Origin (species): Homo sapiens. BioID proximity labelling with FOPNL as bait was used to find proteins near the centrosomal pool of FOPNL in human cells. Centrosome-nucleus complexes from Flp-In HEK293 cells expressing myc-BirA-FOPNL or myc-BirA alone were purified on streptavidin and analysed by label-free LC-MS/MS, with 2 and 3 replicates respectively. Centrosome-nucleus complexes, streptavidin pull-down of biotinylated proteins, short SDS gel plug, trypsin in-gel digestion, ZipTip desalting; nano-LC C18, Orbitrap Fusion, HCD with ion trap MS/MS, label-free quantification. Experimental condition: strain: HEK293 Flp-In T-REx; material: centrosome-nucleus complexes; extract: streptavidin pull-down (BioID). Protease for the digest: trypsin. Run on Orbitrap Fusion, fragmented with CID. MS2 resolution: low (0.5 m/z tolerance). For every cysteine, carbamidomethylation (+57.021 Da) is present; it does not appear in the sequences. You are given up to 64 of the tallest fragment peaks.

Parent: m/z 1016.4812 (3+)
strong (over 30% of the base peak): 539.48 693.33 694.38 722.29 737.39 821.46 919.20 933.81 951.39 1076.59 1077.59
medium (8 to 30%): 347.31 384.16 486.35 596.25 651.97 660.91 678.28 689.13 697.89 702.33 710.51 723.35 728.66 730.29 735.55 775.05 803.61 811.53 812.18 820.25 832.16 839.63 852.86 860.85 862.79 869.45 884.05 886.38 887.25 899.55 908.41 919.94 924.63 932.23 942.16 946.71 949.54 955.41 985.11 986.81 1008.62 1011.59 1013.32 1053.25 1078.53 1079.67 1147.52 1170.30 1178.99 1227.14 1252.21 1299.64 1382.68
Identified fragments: 951.39 b20^2; 693.33 y6; 1076.59 y10; 694.38 y6 isotope; 1077.59 y10 isotope; 821.46 y7; 986.81 b21^2; 908.41 y8; 886.38 b19^2; 811.53 y24^3; 596.25 y5; 384.16 y3-H2O; 347.31 y6^2; 697.89 b15-H2O^2; 1252.21 y25^2; 1147.52 y11
Proposed peptide: SVLASSADADHSPSSQGSSEAPASQPPPQVR
How sure: highly likely, 90%
PTMs: none
Chemical formula: C125H199N39O50
Precursor error: -0.3 ppm
Bonds covered: 9 of 30
Source protein: Condensin-2 complex subunit D3 (NCAPD3, P42695)
Precursor neutral mass: 3046.422 Da